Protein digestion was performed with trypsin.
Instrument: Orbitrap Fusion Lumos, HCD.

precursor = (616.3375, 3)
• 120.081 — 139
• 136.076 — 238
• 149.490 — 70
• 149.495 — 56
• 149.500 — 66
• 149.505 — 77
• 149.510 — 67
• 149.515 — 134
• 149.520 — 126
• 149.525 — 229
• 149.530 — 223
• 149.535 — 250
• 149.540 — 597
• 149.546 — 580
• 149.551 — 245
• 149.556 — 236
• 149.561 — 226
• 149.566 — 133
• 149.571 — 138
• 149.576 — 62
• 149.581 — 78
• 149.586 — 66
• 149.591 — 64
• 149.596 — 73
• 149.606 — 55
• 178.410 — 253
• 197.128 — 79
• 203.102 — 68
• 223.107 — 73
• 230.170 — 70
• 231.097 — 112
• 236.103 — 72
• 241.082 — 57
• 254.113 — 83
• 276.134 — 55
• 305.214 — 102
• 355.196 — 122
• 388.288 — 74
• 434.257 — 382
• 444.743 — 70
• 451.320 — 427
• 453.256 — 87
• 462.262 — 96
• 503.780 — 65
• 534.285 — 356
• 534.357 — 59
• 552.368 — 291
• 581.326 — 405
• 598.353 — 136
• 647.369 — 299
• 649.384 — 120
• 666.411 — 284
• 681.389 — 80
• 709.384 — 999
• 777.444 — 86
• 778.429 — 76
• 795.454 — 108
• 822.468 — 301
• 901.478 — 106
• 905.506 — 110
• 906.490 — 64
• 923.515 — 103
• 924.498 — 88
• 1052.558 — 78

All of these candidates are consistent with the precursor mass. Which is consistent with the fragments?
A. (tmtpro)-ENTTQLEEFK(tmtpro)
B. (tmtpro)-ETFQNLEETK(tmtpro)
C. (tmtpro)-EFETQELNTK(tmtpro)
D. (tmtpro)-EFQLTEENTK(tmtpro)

Candidate D: (tmtpro)-EFQLTEENTK(tmtpro). Matches among the b and y ions: 2 for A, 3 for B, 5 for C and 11 for D.

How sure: firm
Annotated peaks: {"immonium F": 120.081, "whole tag": 305.214, "b1": 434.257, "y1": 451.320, "y2-H2O": 534.357, "y2": 552.368, "b2": 581.326, "y3-NH3": 649.384, "y3": 666.411, "a3": 681.389, "b3": 709.384, "y4-H2O": 777.444, "y4-NH3": 778.429, "y4": 795.454, "b4": 822.468, "b5-H2O": 905.506, "b5-NH3": 906.490, "b5": 923.515, "y5": 924.498, "b6": 1052.558}